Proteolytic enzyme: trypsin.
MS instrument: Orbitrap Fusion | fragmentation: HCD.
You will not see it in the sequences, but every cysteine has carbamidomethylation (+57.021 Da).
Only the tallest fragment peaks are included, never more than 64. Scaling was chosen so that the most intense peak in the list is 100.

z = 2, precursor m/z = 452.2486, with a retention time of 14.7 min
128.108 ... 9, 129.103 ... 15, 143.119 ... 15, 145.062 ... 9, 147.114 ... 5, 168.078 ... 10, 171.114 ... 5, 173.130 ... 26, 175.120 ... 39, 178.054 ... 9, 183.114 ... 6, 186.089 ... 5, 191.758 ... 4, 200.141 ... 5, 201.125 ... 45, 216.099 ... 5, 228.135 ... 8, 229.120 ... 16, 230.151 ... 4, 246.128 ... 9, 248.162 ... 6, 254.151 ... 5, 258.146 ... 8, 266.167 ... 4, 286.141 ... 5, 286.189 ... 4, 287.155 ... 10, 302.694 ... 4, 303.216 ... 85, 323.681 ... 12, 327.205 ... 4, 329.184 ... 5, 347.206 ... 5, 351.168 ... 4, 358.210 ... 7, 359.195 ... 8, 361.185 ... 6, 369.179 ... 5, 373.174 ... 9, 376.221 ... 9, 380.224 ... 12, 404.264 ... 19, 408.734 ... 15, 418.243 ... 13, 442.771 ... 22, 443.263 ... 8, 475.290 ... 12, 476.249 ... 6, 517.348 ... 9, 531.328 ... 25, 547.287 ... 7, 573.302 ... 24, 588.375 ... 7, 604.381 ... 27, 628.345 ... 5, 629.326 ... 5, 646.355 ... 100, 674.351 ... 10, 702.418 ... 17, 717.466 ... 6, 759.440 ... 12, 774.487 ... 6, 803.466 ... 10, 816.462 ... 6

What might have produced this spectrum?
1) SGIDLDKR - 99%

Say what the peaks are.
175.120 = y1 +R | 303.216 = y2 +K | 418.243 = y3 +D | 531.328 = y4 +L | 266.167 = y4²⁺ | 646.355 = y5 +D | 323.681 = y5²⁺ | 759.440 = y6 +I | 380.224 = y6²⁺ | 816.462 = y7 +G | 408.734 = y7²⁺ | 145.062 = b2 +SG | 258.146 = b3 +I | 373.174 = b4 +D | 286.189 = y2-NH3 | 628.345 = y5-H2O | 629.326 = y5-NH3 | 230.151 = a3 | 143.119 = int. GI-CO | 171.114 = int. GI | 201.125 = int. ID-CO | 229.120 = int. ID | 286.141 = int. GID

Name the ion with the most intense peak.
That peak, m/z 646.355, is y5: the last 5 residues (DLDKR), charge 1+.

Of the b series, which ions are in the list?
b2, b3 and b4.

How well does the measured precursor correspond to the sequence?
Using the theoretical m/z of 452.2483, one obtains an error of +0.6 ppm.